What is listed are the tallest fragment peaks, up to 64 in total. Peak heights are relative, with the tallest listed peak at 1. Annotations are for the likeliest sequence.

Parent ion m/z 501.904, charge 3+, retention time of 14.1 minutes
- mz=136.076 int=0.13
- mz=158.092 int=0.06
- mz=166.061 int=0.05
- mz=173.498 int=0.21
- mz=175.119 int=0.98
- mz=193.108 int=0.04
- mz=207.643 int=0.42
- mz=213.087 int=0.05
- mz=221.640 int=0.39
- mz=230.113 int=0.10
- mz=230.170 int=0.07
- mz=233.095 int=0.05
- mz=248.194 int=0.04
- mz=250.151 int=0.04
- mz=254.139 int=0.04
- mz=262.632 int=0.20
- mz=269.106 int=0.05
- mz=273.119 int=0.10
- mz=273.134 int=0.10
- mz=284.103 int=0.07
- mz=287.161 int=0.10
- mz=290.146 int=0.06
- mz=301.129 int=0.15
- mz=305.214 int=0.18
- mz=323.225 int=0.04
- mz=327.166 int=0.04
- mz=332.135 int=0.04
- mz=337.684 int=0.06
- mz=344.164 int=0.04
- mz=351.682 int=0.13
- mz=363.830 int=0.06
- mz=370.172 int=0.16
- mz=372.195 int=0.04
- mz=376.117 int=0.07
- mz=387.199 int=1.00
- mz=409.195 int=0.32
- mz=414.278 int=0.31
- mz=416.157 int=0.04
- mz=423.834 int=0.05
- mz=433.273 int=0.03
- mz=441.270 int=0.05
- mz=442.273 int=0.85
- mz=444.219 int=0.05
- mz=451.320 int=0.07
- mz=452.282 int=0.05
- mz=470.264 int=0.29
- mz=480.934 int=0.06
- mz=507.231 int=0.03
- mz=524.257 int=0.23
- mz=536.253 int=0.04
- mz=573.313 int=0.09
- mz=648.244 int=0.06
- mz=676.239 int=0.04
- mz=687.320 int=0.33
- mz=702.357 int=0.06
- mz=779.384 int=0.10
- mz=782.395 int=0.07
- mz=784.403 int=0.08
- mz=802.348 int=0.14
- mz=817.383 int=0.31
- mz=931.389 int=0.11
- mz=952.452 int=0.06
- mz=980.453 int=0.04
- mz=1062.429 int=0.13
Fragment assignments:
136.076,imm(Y)
158.092,y1-NH3
175.119,y1
213.087,internal-PD
221.640,b1++
262.632,y4++
273.119,y2-NH3
273.134,internal-YH-CO
287.161,b2++
290.146,y2
301.129,internal-YH
305.214,cleaved tag
344.164,y5++
351.682,b3++
370.172,y3-NH3
376.117,internal-MED
387.199,y3
409.195,b4++
414.278,a1
416.157,internal-DYH
442.273,b1
507.231,y4-NH3
524.257,y4
573.313,b2
687.320,y5
702.357,b3
802.348,y6
817.383,b4
931.389,y7
952.452,a5
980.453,b5
1062.429,y8
Top candidate: (tmtpro)-HMEDYHPDR (firm, 99%)
Modified residues: a TMTpro tag on the N-terminus
Cleavages seen: 8 of 8
Neutral mass: 1502.690 Da
Order taken from the database: none

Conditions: Taxon: Rattus norvegicus. Conditions of this sample: material: whole brain. Enzymatic digestion was performed using trypsin. Fragmentation was carried out by HCD, with Orbitrap Fusion as the instrument.